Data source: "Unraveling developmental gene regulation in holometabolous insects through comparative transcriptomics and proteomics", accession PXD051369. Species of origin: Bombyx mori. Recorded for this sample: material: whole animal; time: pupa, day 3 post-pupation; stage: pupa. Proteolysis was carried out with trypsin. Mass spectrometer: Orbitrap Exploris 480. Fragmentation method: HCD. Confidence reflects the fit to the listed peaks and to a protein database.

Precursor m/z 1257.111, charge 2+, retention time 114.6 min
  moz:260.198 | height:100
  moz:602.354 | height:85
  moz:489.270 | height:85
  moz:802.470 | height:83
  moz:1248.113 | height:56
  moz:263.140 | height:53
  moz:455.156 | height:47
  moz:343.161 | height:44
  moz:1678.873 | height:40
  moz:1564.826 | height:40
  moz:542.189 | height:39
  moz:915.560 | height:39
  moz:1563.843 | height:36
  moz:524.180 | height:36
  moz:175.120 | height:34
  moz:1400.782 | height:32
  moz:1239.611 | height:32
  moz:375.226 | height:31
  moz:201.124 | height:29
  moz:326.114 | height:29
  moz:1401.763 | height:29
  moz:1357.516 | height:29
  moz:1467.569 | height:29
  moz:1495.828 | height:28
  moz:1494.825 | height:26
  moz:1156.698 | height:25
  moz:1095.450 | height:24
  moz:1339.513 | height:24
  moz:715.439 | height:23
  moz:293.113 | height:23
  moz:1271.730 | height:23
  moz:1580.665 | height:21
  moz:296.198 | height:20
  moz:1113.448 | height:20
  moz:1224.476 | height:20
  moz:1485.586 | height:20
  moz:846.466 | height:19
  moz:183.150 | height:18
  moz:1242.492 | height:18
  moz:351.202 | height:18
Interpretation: TGYESFDKYEDQIISIINDLK with a sodium ion in place of a proton (+21.982 Da) (unlocalised)
How sure: probable, 90%
Could also be: n/a
Assignments: 260.198 [y2] | 375.226 [y3] | 489.270 [y4] | 602.354 [y5] | 715.439 [y6] | 802.470 [y7] | 915.560 [y8] | 1156.698 [y10] | 1271.730 [y11] | 1400.782 [y12] | 1563.843 [y13] | 846.466 [y14++] | 1113.448 [b9] | 1242.492 [b10] | 1357.516 [b11] | 1485.586 [b12] | 455.156 [b4-H2O] | 542.189 [b5-H2O] | 1095.450 [b9-H2O] | 1224.476 [b10-H2O] | 1339.513 [b11-H2O] | 1467.569 [b12-H2O] | 1580.665 [b13-H2O] | 1248.113 [precursor-H2O++] | 201.124 [int. IS] | 293.113 [int. YE] | 343.161 [int. IND]